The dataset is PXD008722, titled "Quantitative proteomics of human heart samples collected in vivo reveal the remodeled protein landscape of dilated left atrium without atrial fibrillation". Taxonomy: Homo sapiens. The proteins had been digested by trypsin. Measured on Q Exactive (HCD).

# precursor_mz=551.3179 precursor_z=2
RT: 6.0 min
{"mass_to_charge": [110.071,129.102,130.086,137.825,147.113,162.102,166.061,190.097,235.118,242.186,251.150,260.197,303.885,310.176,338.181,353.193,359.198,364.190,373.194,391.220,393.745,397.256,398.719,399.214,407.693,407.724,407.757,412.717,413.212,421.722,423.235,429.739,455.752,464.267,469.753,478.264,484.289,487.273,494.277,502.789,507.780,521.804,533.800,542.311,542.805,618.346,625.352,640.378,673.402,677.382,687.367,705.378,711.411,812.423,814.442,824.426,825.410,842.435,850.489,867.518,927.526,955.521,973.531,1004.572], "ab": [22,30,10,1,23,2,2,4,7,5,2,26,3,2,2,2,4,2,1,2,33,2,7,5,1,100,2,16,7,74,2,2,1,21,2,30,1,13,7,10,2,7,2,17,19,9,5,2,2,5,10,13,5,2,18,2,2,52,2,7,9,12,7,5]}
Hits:
1. PHRLNSHLK	almost certain
Mods: none
Calculated mass: 1100.6203 Da
Error: +0.8 ppm
Share of listed intensity explained: 68%
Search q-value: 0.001
Protein match: Caveolin-2 (CAV2, P51636)
Position in protein: 42-50
Precursor neutral mass: 1100.621 Da
Specificity: one end was not made by the enzyme
Order not shown by the fragments: L4-N5
Peaks accounted for: imm H at 110.071; y1-H2O at 129.102; y1-NH3 at 130.086; y1 at 147.113; b2 at 235.118; y2-H2O at 242.186; internal HL at 251.150; y2 at 260.197; internal SHL at 338.181; b6^2 at 353.193; b3 at 391.220; y3 at 397.256; b7-H2O^2 at 412.717; b7-NH3^2 at 413.212; b7^2 at 421.722; b8-NH3^2 at 469.753; b8^2 at 478.264; y4 at 484.289; b4-NH3 at 487.273; y8-NH3^2 at 494.277; y8^2 at 502.789; precursor-H2O^2 at 542.311; precursor-NH3^2 at 542.805; b5 at 618.346; a6 at 677.382; b6-H2O at 687.367; b6 at 705.378; y6 at 711.411; a7 at 814.442; b7-H2O at 824.426; b7-NH3 at 825.410; b7 at 842.435; y7-NH3 at 850.489; y7 at 867.518; a8 at 927.526; b8 at 955.521; y8 at 1004.572